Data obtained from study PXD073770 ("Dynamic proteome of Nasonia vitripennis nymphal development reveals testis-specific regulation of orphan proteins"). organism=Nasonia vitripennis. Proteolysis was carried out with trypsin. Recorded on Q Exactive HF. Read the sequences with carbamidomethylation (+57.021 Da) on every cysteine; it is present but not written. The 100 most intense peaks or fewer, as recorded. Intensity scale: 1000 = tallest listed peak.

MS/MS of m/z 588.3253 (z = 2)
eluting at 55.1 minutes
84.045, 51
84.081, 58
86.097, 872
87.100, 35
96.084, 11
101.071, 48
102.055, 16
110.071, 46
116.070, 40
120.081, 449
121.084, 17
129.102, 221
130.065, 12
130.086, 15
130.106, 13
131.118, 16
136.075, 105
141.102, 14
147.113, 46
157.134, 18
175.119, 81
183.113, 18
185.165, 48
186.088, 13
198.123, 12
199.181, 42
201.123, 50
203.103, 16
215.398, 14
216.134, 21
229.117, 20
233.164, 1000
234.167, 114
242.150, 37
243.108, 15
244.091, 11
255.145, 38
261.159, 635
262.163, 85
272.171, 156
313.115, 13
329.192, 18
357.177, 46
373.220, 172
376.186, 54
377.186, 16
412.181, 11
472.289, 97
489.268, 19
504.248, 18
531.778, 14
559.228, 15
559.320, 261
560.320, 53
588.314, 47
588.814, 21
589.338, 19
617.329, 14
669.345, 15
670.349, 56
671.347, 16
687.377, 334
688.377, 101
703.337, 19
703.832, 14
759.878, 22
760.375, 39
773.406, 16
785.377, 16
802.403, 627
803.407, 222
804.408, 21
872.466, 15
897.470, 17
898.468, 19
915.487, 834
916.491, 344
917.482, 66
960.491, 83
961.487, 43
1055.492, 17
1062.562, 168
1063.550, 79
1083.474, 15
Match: IFLDQSVTPR, high, 99%
Modifications: none; Monoisotopic mass: 1174.6346 Da; Bond coverage: 9 of 9; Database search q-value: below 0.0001; Protein match: Serpin domain-containing protein (A0A7M7H4H3); Taxon: Nasonia vitripennis
Labelled peaks:
immonium Q-NH3: 84.045
immonium L/I: 86.097
immonium L/I M+1: 87.100
immonium Q: 101.071
immonium F: 120.081
immonium F M+1: 121.084
y1: 175.119
int VT-H2O: 183.113
int VT: 201.123
int LD: 229.117
a2: 233.164
a2 M+1: 234.167
int DQ: 244.091
y2-NH3: 255.145
b2: 261.159
b2 M+1: 262.163
y2: 272.171
int LDQ: 357.177
y3: 373.220
int FLD: 376.186
int FLD M+1: 377.186
y4: 472.289
b4: 489.268
int FLDQ: 504.248
y9++: 531.778
y5: 559.320
y5 M+1: 560.320
b5: 617.329
y6-NH3: 670.349
y6-NH3 M+1: 671.347
y6: 687.377
y6 M+1: 688.377
y7-NH3: 785.377
y7: 802.403
y7 M+1: 803.407
y7 M+2: 804.408
y8-H2O: 897.470
y8-NH3: 898.468
y8: 915.487
y8 M+1: 916.491
y9: 1062.562